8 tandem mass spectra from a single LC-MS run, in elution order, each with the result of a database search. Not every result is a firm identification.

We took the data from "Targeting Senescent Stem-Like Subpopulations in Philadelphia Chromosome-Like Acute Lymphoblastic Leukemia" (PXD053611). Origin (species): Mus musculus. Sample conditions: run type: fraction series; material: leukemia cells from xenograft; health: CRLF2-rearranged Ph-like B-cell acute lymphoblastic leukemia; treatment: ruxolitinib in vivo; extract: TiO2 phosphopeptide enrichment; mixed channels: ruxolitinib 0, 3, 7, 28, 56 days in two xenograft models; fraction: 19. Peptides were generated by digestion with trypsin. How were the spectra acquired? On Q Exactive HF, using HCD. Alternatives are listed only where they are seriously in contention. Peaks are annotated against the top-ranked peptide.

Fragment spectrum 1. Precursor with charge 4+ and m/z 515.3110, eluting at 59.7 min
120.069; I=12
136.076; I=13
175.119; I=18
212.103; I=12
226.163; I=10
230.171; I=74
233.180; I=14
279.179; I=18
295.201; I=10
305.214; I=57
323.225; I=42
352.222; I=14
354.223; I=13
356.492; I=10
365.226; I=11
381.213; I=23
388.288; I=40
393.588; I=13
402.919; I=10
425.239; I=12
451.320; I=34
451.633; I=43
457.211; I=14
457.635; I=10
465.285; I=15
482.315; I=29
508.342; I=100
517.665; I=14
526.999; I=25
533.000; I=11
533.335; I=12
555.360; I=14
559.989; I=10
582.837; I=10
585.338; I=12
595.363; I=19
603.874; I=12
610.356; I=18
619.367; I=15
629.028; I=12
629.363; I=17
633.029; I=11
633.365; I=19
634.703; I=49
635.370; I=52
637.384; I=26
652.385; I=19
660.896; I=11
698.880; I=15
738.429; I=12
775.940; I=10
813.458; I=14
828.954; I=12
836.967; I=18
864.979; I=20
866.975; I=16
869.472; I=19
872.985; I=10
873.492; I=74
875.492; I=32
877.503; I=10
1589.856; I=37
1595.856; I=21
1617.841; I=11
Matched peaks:
* 451.320 = y1
* 226.163 = y1²⁺
* 508.342 = y2
* 637.384 = y3
* 738.429 = y4
* 603.874 = b5²⁺
* 402.919 = b5³⁺
* 660.896 = b6²⁺
* 775.940 = b8²⁺
* 619.367 = y3-H2O
* 482.315 = b3-NH3²⁺
* 595.363 = b5-NH3²⁺
* 652.385 = b6-NH3²⁺
* 305.214 = tag ion
Leading candidate: (tmtpro)-RK(tmtpro)SPENTEGK(tmtpro) [0.95]

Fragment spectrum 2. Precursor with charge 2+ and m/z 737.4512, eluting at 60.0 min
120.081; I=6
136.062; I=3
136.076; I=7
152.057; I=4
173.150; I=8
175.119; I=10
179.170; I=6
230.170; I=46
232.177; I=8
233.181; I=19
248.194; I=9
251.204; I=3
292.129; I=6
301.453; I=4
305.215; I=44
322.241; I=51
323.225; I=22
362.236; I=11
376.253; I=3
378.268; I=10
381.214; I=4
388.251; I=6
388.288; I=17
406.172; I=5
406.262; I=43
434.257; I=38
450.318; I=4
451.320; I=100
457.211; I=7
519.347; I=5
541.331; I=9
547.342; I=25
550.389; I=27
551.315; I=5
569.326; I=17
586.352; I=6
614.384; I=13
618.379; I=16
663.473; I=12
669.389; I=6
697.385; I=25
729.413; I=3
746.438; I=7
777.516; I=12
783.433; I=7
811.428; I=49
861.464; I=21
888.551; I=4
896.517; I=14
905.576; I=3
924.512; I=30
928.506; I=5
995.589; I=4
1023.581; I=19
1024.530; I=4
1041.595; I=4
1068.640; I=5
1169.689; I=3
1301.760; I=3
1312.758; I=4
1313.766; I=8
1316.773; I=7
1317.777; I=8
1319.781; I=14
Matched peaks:
* 451.320 = y1
* 550.389 = y2
* 663.473 = y3
* 777.516 = y4
* 905.576 = y5
* 1068.640 = y6
* 406.262 = b1
* 569.326 = b2
* 697.385 = b3
* 811.428 = b4
* 924.512 = b5
* 1023.581 = b6
* 888.551 = y5-NH3
* 551.315 = b2-H2O
* 378.268 = a1
* 541.331 = a2
* 669.389 = a3
* 783.433 = a4
* 896.517 = a5
* 995.589 = a6
* 292.129 = internal-YQ
* 406.172 = internal-YQN
* 136.076 = imm(Y)
* 305.215 = tag ion
Leading candidate: (tmtpro)-TYQNLVK(tmtpro) [0.99]

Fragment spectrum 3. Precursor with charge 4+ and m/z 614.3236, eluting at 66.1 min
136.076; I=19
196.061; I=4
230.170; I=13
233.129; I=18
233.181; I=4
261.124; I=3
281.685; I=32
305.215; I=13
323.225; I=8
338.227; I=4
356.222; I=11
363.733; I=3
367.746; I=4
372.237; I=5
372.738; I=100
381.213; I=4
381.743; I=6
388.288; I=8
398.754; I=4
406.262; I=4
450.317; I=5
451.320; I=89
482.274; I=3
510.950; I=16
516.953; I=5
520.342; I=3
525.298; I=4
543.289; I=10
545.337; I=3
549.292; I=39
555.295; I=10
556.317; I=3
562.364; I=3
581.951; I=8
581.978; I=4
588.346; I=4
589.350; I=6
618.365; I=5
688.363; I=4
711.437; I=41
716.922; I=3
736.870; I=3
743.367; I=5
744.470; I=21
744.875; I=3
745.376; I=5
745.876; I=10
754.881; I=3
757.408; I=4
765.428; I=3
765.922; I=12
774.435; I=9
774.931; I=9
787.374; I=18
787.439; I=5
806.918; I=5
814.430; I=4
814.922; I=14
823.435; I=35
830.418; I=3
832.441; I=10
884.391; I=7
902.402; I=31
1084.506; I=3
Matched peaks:
* 451.320 = y1
* 711.437 = y3
* 356.222 = y3²⁺
* 806.918 = y11²⁺
* 406.262 = b1
* 562.364 = b2
* 281.685 = b2²⁺
* 338.227 = b3²⁺
* 581.951 = b12³⁺
* 545.337 = b2-NH3
* 744.470 = b4-H3PO4
* 372.738 = b4-H3PO4²⁺
* 765.922 = b11-H3PO4²⁺
* 823.435 = b12-H3PO4²⁺
* 233.129 = internal-PY-CO
* 261.124 = internal-PY
* 136.076 = imm(Y)
* 305.215 = tag ion
Leading candidate: (tmtpro)-TRLS(ph)PPRASYDDPYK(tmtpro) [0.98]

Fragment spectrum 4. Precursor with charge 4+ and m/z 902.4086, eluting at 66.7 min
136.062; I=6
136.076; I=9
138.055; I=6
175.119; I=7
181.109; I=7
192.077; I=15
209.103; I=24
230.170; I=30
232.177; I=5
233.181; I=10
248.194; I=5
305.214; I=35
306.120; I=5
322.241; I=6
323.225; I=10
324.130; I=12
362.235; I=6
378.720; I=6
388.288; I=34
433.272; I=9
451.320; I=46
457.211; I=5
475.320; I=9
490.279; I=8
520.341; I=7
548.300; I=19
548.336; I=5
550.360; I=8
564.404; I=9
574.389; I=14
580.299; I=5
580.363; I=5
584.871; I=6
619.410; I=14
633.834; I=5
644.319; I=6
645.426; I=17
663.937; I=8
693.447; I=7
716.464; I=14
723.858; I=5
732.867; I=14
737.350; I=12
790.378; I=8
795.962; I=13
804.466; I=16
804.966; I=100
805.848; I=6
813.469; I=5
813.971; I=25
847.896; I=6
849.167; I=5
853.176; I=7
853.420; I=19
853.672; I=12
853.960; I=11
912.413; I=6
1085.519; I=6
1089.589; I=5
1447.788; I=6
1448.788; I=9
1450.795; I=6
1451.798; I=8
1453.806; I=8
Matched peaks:
* 451.320 = y1
* 580.363 = y2
* 362.235 = b1
* 475.320 = b2
* 574.389 = b3
* 645.426 = b4
* 716.464 = b5
* 136.076 = imm(Y)
* 305.214 = tag ion
Leading candidate: (tmtpro)-GLVAAY(ph)S(ph)GESDSEEEQERGGPEREEK(tmtpro) [0.25]; (tmtpro)-GLVAAYS(ph)GES(ph)DSEEEQERGGPEREEK(tmtpro) [0.15]; (tmtpro)-GLVAAYS(ph)GESDS(ph)EEEQERGGPEREEK(tmtpro) [0.15]; (tmtpro)-GLVAAY(ph)SGES(ph)DSEEEQERGGPEREEK(tmtpro) [0.15]
Localization is not certain.

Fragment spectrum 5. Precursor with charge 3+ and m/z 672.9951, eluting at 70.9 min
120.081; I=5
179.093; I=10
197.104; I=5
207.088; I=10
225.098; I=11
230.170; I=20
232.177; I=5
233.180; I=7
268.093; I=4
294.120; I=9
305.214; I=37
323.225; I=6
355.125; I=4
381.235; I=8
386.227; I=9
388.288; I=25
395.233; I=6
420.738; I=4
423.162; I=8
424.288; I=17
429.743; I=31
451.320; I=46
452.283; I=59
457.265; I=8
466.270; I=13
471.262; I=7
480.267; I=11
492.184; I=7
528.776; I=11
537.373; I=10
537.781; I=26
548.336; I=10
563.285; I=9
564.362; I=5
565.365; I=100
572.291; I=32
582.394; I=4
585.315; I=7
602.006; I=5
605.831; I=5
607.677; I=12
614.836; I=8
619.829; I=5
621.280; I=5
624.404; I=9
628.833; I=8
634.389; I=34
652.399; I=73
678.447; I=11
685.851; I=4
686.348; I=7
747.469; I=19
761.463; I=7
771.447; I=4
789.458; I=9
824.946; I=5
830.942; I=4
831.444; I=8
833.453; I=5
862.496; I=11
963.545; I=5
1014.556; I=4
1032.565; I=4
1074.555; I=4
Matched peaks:
* 451.320 = y1
* 678.447 = y3
* 452.283 = b1
* 565.365 = b2
* 652.399 = b3
* 789.458 = b4
* 395.233 = b4²⁺
* 548.336 = y2-NH3
* 747.469 = y4-H3PO4
* 862.496 = y5-H3PO4
* 963.545 = y6-H3PO4
* 634.389 = b3-H2O
* 771.447 = b4-H2O
* 386.227 = b4-H2O²⁺
* 429.743 = b5-H3PO4²⁺
* 480.267 = b6-H3PO4²⁺
* 1074.555 = b7-H3PO4
* 537.781 = b7-H3PO4²⁺
* 621.280 = b8-H3PO4²⁺
* 424.288 = a1
* 537.373 = a2
* 624.404 = a3
* 761.463 = a4
* 197.104 = internal-SH-CO
* 207.088 = internal-SH-H2O
* 225.098 = internal-SH
* 120.081 = imm(F)
* 305.214 = tag ion
Leading candidate: (tmtpro)-FLSHS(ph)TDS(ph)LNK(tmtpro) [0.98]

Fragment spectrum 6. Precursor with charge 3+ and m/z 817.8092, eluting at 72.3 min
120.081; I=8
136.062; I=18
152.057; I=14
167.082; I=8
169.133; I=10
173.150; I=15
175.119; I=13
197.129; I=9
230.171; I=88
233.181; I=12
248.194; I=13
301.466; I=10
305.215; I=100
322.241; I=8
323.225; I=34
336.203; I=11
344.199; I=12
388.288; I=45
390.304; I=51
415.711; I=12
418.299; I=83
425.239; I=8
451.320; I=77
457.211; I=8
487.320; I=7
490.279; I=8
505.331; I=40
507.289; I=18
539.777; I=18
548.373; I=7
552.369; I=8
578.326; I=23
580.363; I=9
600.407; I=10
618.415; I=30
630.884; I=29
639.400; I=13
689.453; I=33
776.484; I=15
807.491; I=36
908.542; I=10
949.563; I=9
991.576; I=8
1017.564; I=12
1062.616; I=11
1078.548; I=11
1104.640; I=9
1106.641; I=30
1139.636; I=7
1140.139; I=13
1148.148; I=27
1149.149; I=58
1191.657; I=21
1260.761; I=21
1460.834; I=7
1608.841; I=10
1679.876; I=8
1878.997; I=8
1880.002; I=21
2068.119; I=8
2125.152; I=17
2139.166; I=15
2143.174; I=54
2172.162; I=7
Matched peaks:
* 451.320 = y1
* 552.369 = y2
* 639.400 = y3
* 807.491 = y5
* 908.542 = y6
* 1260.761 = y9
* 630.884 = y9²⁺
* 1460.834 = y11
* 1017.564 = y17²⁺
* 418.299 = b1
* 505.331 = b2
* 618.415 = b3
* 689.453 = b4
* 776.484 = b5
* 991.576 = b7
* 1062.616 = b8
* 1191.657 = b9
* 487.320 = b2-H2O
* 600.407 = b3-H2O
* 390.304 = a1
* 305.215 = tag ion
Leading candidate: (tmtpro)-ISLASSQAEPVRTPASTK(tmtpro) [0.99]

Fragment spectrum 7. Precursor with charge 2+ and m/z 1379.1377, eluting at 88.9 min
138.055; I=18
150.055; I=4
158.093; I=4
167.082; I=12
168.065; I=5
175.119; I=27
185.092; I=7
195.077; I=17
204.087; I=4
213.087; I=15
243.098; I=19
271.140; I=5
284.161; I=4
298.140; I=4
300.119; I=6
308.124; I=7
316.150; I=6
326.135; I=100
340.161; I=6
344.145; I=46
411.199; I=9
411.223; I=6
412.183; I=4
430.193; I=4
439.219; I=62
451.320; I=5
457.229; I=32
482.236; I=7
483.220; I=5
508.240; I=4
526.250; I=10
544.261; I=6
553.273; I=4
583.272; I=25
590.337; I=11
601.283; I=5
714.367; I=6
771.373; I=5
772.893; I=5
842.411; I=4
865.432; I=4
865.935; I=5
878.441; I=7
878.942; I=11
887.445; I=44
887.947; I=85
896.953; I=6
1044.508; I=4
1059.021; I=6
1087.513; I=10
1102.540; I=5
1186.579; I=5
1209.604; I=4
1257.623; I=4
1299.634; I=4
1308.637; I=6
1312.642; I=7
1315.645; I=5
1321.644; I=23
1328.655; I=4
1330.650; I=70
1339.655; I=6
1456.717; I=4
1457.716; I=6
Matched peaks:
* 175.119 = y1
* 590.337 = y5
* 243.098 = b2
* 344.145 = b3
* 457.229 = b4
* 544.261 = b5
* 601.283 = b6
* 714.367 = b7
* 158.093 = y1-NH3
* 772.893 = y17-H3PO4²⁺
* 887.445 = y20-H3PO4²⁺
* 326.135 = b3-H2O
* 439.219 = b4-H2O
* 526.250 = b5-H2O
* 583.272 = b6-H2O
* 316.150 = a3
* 271.140 = internal-AAGA
* 887.947 = y20-H3PO4²⁺ M+1
Leading candidate: (ac)-AETLSGLGDASAAGAAAVSSAAS(ph)ETGTRR [0.50]; (ac)-AETLSGLGDASAAGAAAVSS(ph)AASETGTRR [0.20]; (ac)-AETLSGLGDASAAGAAAVS(ph)SAASETGTRR [0.15]
Localization is not certain.

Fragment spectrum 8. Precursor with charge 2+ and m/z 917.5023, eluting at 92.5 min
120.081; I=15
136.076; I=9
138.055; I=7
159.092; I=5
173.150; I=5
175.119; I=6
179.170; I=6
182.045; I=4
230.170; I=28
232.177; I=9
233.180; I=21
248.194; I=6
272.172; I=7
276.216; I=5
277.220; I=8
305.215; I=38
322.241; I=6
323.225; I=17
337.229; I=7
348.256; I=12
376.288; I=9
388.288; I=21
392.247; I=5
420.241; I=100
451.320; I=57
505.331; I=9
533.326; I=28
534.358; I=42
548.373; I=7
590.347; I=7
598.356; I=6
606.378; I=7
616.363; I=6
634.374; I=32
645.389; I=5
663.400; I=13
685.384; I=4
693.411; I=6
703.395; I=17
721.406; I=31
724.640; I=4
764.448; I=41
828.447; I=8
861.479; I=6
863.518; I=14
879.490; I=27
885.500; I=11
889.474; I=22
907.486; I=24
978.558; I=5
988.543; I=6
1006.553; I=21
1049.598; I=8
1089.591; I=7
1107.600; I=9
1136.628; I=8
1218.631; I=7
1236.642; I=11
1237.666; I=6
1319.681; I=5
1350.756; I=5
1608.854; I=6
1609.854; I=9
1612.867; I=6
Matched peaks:
* 451.320 = y1
* 598.356 = y2
* 828.447 = y4
* 420.241 = b1
* 533.326 = b2
* 634.374 = b3
* 721.406 = b4
* 907.486 = b5
* 1006.553 = b6
* 1107.600 = b7
* 1236.642 = b8
* 534.358 = y2-CH4SO
* 663.400 = y3-CH4SO
* 764.448 = y4-CH4SO
* 863.518 = y5-CH4SO
* 1049.598 = y6-CH4SO
* 1136.628 = y7-CH4SO
* 1350.756 = y9-CH4SO
* 616.363 = b3-H2O
* 703.395 = b4-H2O
* 889.474 = b5-H2O
* 988.543 = b6-H2O
* 1089.591 = b7-H2O
* 1218.631 = b8-H2O
* 1319.681 = b9-CH4SO
* 392.247 = a1
* 505.331 = a2
* 606.378 = a3
* 693.411 = a4
* 879.490 = a5
* 978.558 = a6
* 885.500 = p-CH4SO²⁺
* 159.092 = imm(W)
* 305.215 = tag ion
Leading candidate: (tmtpro)-DLTSWVTEM(ox)K(tmtpro) [0.99]